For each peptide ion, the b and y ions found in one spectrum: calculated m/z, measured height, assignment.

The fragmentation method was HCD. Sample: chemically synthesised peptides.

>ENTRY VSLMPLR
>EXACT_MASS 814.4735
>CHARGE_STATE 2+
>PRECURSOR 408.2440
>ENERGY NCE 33
m/z	Height (%)	assignment
175.119	38	y1
187.108	16	b2
258.652	1	y4²⁺
288.203	4	y2
300.192	3	b3
385.256	69	y3
516.296	49	y4
629.380	62	y5
716.412	100	y6

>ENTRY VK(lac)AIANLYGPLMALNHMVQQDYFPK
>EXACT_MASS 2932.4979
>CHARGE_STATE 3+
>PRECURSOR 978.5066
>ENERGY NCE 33
m/z	Height (%)	assignment
147.113	20	y1
244.166	85	y2
300.192	79	b2
371.229	100	b3
391.234	19	y3
554.297	18	y4
669.324	8	y5
782.477	7	b7
966.479	15	y16²⁺
994.990	21	y17²⁺
1024.510	12	y8
1076.521	10	y18²⁺
1133.063	10	y19²⁺
1155.550	9	y9
1292.609	12	y10
1343.739	7	b12
1406.652	20	y11
1590.773	14	y13
1988.972	7	y17

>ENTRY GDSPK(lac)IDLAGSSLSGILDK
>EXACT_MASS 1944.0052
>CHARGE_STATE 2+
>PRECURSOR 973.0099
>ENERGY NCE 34
m/z	Height (%)	assignment
147.113	19	y1
173.056	7	b2
260.088	7	b3
262.140	28	y2
357.140	7	b4
375.224	45	y3
488.308	11	y4
545.329	35	y5
557.257	26	b5
632.361	44	y6
670.341	15	b6
745.445	13	y7
785.368	6	b7
832.477	22	y8
843.470	14	y16²⁺
898.452	3	b8
919.509	18	y9
969.489	5	b9
976.531	98	y10
1047.568	82	y11
1160.652	35	y12
1275.679	100	y13
1388.763	46	y14
1588.879	6	y15

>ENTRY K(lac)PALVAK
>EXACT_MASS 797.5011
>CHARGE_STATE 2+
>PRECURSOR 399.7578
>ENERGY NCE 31
m/z	Height (%)	assignment
147.113	31	y1
218.150	24	y2
298.176	10	b2
299.700	21	y6²⁺
317.218	13	y3
369.213	15	b3
430.302	10	y4
482.297	13	b4
501.340	25	y5
581.366	12	b5
598.392	100	y6
652.403	6	b6

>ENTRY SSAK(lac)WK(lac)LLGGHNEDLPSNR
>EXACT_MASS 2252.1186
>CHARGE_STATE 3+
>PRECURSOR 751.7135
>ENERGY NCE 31
m/z	Height (%)	assignment
175.071	23	b2
175.119	100	y1
289.162	2	y2
376.194	9	y3
446.225	47	b4
473.247	61	y4
473.256	61	b7²⁺
541.255	32	y9²⁺
569.765	7	y10²⁺
586.331	60	y5
598.276	39	y11²⁺
632.304	21	b5
654.818	34	y12²⁺
701.358	32	y6
711.360	64	y13²⁺
712.370	18	b12²⁺
811.418	41	y14²⁺
832.420	39	b6
904.458	78	y15²⁺
939.473	9	b16²⁺
944.443	29	y8
945.504	4	b7
1004.516	5	y16²⁺
1040.011	7	b18²⁺
1040.035	7	y17²⁺
1058.588	2	b8
1081.502	10	y9
1083.551	1	y18²⁺
1138.524	11	y10
1172.631	5	b10
1195.545	18	y11
1308.629	20	y12
1309.690	1	b11
1421.713	12	y13
1423.733	2	b12
1621.829	2	y14
1807.909	1	y15

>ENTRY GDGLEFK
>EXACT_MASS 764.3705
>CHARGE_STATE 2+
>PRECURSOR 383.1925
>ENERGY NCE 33
m/z	Height (%)	assignment
147.113	100	y1
173.056	65	b2
230.077	20	b3
294.181	95	y2
423.224	43	y3
536.308	12	y4
593.329	52	y5

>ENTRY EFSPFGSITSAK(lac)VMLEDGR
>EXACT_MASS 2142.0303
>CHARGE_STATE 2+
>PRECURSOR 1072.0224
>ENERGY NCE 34
m/z	Height (%)	assignment
175.119	19	y1
232.140	83	y2
277.118	8	b2
347.167	22	y3
364.150	3	b3
476.210	21	y4
589.294	21	y5
589.298	21	y10²⁺
720.334	35	y6
819.403	28	y7
890.451	2	y16²⁺
956.456	2	b17²⁺
1019.519	29	y8
1090.556	30	y9
1177.588	54	y10
1278.636	100	y11
1391.720	32	y12
1478.752	25	y13
1535.773	45	y14
1682.842	14	y15
1779.895	10	y16
1866.927	3	y17

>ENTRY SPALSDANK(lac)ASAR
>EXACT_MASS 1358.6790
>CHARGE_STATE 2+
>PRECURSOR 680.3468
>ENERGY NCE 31
m/z	Height (%)	assignment
175.119	18	y1
185.092	54	b2
246.156	6	y2
256.129	100	b3
333.188	5	y3
369.213	23	b4
404.225	9	y4
452.728	1	y8²⁺
456.245	7	b5
496.244	8	y9²⁺
552.786	13	y10²⁺
571.272	7	b6
588.304	2	y11²⁺
604.341	4	y5
636.831	15	y12²⁺
642.309	2	b7
718.384	11	y6
789.421	21	y7
904.448	23	y8
956.468	1	b9
991.480	90	y9
1104.564	40	y10
1175.601	21	y11

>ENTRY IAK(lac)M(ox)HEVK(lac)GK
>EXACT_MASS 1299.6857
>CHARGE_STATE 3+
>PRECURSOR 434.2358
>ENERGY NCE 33
m/z	Height (%)	assignment
147.113	27	y1
185.128	18	b2
204.134	72	y2
385.214	36	y6²⁺
385.245	7	b3
399.694	4	b6²⁺
404.250	73	y3
458.731	29	y7²⁺
503.319	40	y4
558.790	43	y8²⁺
594.308	100	y9²⁺
632.361	50	y5
769.420	78	y6
916.456	24	y7

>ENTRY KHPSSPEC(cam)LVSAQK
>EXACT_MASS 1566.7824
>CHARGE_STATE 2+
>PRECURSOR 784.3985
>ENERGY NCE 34
m/z	Height (%)	assignment
147.113	8	y1
266.161	43	b2
275.171	8	y2
433.241	13	y4
711.346	13	b13²⁺
720.351	9	y13²⁺
1031.519	11	y9
1118.551	10	y10
1205.583	13	y11
1302.636	100	y12

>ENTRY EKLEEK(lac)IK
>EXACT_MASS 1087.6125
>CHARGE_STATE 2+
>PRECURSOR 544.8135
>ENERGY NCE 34
m/z	Height (%)	assignment
147.113	31	y1
258.145	13	b2
260.197	11	y2
315.161	2	b5²⁺
371.229	15	b3
460.313	18	y3
480.292	19	y7²⁺
589.356	26	y4
629.314	2	b5
718.398	63	y5
829.430	2	b6
831.482	100	y6
942.514	3	b7
959.577	2	y7